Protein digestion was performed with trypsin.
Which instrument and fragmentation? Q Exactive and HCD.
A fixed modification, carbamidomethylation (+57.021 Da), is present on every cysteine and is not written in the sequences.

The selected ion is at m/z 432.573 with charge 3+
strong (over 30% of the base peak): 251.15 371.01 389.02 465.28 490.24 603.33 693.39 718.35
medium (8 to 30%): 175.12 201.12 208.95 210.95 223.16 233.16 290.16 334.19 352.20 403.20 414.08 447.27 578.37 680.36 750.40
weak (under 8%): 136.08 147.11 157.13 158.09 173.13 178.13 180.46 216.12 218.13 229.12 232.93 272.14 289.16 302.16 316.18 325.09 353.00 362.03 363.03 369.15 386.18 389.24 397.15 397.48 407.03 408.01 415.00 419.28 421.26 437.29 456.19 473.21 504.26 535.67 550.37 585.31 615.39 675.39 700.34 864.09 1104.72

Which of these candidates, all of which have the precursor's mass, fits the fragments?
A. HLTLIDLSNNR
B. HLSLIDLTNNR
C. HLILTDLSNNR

Choose A, HLTLIDLSNNR.

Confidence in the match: 0.99
Peak identities: 175.12 = y1+, 289.16 = y2+, 403.20 = y3+, 490.24 = y4+, 603.33 = y5+, 302.16 = y5++, 718.35 = y6+, 251.15 = b2+, 352.20 = b3+, 465.28 = b4+, 578.37 = b5+, 693.39 = b6+, 158.09 = y1-NH3+, 272.14 = y2-NH3+, 386.18 = y3-NH3+, 473.21 = y4-NH3+, 585.31 = y5-H2O+, 700.34 = y6-H2O+, 334.19 = b3-H2O+, 447.27 = b4-H2O+, 675.39 = b6-H2O+, 223.16 = a2+, 437.29 = a4+, 550.37 = a5+, 173.13 = int. LS-CO, 201.12 = int. LS, 229.12 = int. ID